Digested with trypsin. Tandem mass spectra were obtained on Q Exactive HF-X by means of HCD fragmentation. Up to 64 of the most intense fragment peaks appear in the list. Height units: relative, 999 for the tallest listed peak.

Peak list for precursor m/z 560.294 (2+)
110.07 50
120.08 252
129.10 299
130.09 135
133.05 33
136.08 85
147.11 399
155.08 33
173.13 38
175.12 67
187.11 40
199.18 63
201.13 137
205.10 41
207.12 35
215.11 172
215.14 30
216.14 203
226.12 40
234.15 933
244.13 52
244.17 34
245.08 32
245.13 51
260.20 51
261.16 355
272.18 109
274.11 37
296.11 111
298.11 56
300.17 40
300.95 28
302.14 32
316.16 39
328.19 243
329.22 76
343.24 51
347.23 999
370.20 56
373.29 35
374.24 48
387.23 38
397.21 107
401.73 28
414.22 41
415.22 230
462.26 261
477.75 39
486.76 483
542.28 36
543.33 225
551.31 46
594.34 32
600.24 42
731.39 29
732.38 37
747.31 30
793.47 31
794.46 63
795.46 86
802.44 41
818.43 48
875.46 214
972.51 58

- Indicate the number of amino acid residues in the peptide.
  Length: 10 residues.

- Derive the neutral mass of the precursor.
  The value is 1118.573 Da, the product of (m/z − 1.00728) and 2.

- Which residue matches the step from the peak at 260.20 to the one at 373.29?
  A residue mass of 113.08, that of leucine or isoleucine (L/I), matches the observed gap of 113.09.

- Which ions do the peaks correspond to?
  y1 +K 147.11 | y2 +I 260.20 | y3 +I 373.29 | y7 818.43 | y8 +G 875.46 | y9 +P 972.51 | y9²⁺ 486.76 | b2 +FP 245.13 | b7 747.31 | y1-H2O 129.10 | y1-NH3 130.09 | y9-H2O²⁺ 477.75 | internal GSE 274.11 | internal PGSEND 600.24 | imm(F) 120.08

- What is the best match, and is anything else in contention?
  FPGSENDIIK
Est. probability: 99%

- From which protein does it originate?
  Esterase family protein (C122C_1821, A0A9Q3SY55, Leuconostoc gasicomitatum), residues 179 to 188.